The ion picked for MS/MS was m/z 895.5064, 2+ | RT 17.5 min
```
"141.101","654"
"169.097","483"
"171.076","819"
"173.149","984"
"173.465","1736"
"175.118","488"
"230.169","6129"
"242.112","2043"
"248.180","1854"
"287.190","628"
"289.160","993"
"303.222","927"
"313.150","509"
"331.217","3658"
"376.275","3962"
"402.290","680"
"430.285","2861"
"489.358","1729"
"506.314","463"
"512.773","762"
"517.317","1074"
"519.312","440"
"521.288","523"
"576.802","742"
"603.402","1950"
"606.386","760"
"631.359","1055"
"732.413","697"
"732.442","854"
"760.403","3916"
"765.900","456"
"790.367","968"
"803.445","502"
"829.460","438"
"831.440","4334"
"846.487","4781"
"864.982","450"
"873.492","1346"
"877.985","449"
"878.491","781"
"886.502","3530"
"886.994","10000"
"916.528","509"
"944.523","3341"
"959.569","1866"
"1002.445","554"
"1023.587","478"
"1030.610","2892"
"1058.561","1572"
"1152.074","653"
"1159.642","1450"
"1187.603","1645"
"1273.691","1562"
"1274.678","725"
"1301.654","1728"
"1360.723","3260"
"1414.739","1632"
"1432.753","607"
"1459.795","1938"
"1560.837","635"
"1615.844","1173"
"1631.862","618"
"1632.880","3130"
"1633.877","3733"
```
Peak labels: 376.275 y1 +K(tmt); 489.358 y2 +L; 603.402 y3 +N; 732.442 y4 +E; 846.487 y5 +N; 959.569 y6 +I; 1030.610 y7 +A; 1159.642 y8 +E; 1273.691 y9 +N; 1360.723 y10 +S; 1459.795 y11 +V; 331.217 b1 +(tmt)-T; 430.285 b2 +V; 517.317 b3 +S; 631.359 b4 +N; 760.403 b5 +E; 831.440 b6 +A; 944.523 b7 +I; 1058.561 b8 +N; 1187.603 b9 +E; 1301.654 b10 +N; 1414.739 b11 +L; 829.460 y5-NH3; 303.222 a1; 402.290 a2; 803.445 a6; 916.528 a7; 886.502 precursor-H2O(2+); 886.994 precursor-NH3(2+); 230.169 whole tag
Shortlist:
1. (tmt)-TVSNEAINENLK(tmt) 0.99
Mods: a TMT 6/10/11-plex tag on the N-terminus and a TMT 6/10/11-plex tag on K12 | Molecular formula: C71[13C]8H134N18[15N]2O26 | Calculated mass: 1788.9987 Da | Backbone bonds with an ion: 11 of 11 | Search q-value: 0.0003 | Protein: Myosin-1 (CTHT_0058670, G0SCX1) | Protein positions: 52-63 | Taxon: Chaetomium thermophilum | Precursor neutral mass: 1788.998 Da | Stretches of unproven order: none

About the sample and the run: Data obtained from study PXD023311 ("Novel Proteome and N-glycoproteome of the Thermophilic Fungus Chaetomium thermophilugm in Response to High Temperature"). Sample species: Thermochaetoides thermophila. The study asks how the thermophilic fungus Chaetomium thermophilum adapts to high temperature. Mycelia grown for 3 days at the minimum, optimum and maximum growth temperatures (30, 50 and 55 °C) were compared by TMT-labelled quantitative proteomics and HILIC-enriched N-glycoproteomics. Recorded for this sample: strain: CGMCC 3.17990; material: mycelium; medium: CCM medium; time: 3 days growth; temperature: 30, 50 and 55 °C mixed in one TMT set; fraction: 13. Protease: trypsin. Fragmentation: HCD; instrument: Q Exactive Plus.